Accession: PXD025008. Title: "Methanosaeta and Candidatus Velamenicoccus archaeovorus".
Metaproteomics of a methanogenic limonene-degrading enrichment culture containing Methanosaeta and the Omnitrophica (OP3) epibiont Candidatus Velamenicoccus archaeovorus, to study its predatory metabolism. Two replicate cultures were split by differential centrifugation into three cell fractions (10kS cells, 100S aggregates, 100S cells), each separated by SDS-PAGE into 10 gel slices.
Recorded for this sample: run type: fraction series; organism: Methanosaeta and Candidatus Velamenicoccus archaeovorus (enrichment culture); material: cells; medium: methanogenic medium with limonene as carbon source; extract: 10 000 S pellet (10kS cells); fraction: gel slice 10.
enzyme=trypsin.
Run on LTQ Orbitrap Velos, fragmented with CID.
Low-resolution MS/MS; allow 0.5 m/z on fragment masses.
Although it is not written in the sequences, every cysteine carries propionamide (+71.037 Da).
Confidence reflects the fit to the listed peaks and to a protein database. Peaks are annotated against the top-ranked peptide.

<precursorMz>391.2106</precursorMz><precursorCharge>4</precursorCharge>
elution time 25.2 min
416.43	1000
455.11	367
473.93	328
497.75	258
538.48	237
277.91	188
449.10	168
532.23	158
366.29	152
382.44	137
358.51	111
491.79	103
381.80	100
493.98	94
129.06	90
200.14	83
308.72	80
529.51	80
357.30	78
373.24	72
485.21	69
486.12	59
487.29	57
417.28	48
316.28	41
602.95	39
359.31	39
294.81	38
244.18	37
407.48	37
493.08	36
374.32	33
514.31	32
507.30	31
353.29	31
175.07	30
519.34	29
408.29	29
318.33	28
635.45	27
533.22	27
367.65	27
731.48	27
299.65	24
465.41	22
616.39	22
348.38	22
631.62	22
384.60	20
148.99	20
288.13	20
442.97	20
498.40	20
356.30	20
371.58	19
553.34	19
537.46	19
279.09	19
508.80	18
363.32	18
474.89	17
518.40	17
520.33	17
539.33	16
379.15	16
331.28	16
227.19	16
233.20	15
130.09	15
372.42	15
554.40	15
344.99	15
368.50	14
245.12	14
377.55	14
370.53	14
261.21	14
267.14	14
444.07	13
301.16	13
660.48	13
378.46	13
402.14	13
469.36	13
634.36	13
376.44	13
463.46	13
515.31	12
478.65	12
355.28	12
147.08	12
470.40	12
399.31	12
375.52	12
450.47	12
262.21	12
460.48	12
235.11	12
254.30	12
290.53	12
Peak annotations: 507.30 y4, 635.45 y5, 416.43 y7++, 277.91 y7+++, 473.93 y8++, 538.48 y9++, 602.95 y10++, 455.11 y12+++, 497.75 y13+++, 200.14 b2, 616.39 b6, 731.48 b7, 366.29 b7++, 129.06 y1-H2O
Peptide call: AKTGEEDPVKVFNK
Reliability: 99%
Modified residues: none | Calculated monoisotopic mass: 1560.8148 Da | Explained intensity: 51% | Bonds covered: 8 of 13 | Observed mass: 1560.813 Da